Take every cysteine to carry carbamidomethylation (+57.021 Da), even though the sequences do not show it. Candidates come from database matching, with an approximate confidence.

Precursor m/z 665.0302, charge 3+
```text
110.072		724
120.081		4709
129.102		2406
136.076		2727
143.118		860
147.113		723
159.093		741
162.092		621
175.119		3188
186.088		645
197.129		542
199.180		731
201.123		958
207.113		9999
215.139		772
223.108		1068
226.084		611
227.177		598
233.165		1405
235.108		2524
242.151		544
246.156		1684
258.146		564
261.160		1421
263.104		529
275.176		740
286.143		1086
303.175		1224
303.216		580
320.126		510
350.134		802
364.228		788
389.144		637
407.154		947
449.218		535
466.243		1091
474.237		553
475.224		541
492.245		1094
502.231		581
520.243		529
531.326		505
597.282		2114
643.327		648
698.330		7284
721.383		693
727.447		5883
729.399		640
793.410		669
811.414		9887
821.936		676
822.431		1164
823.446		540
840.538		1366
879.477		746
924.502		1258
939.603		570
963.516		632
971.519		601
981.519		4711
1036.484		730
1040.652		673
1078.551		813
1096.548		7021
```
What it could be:
- QNASFLYETVLPVVEKR | 0.90
Monoisotopic mass: 1992.0680 Da
Precursor error: +0.4 ppm
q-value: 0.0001
Protein match: Exocyst complex component 8 (EXOC8, Q8IYI6)
Location: 676-692
Taxon: Homo sapiens
Neutral mass: 1992.069 Da
Order taken from the database: Q1-E8, P12-V13, V14-E15
Assigned peaks:
- imm(F), 120.081
- imm(Y), 136.076
- y1, 175.119
- b2-NH3, 226.084
- y2, 303.216
- y6++, 364.228
- y4, 531.326
- b6-H2O, 643.327
- y6, 727.447
- y7, 840.538
- y16-NH3++, 924.502
- y8, 939.603
- b9-H2O, 1036.484
- y9, 1040.652

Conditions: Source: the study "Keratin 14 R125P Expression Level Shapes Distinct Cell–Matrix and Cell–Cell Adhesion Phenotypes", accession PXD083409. The sample analysed here came from Homo sapiens. The sample: material: integrin adhesion complexes from keratinocytes; time: 72 h culture; extract: DTBP-crosslinked integrin adhesion complex isolation, in-gel trypsin digestion. Cleavage enzyme: trypsin. Instrument | Q Exactive HF.